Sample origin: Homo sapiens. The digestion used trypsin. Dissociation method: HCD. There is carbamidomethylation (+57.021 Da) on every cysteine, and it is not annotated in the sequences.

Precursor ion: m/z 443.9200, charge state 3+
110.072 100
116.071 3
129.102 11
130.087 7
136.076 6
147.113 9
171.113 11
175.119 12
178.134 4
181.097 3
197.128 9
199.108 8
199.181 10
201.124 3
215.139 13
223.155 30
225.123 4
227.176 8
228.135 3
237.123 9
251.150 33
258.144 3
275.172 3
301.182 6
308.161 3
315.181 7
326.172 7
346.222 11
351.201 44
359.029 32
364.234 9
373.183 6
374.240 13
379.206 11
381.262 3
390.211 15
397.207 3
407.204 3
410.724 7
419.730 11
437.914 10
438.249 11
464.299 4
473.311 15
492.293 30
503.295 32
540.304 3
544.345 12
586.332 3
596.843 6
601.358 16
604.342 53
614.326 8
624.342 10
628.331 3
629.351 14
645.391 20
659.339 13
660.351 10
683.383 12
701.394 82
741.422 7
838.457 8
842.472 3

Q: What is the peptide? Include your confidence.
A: HLLQHPTLSQR
Chance of being right: 99%

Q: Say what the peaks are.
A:
immonium H 110.07
PT-28 internal 171.11
y1 175.12
PT-18 internal 181.10
TL-18 internal 197.13
PT internal 199.11
LL-28 internal 199.18
LS internal 201.12
TL internal 215.14
a2 223.16
LL internal 227.18
b2 251.15
b5^2 315.18
b3-18 346.22
y6^2 351.20
b3 364.23
y3-17 373.18
LQH internal 379.21
y3 390.21
y7-18^2 410.72
y7^2 419.73
precursor-18^3 437.91
precursor-18^3 isotope 438.25
a4 464.30
b4 492.29
y4 503.30
y9^2 540.30
y5-18 586.33
y10^2 596.84
a5 601.36
y5 604.34
b5 629.35
y6-18 683.38
y6 701.39
y7 838.46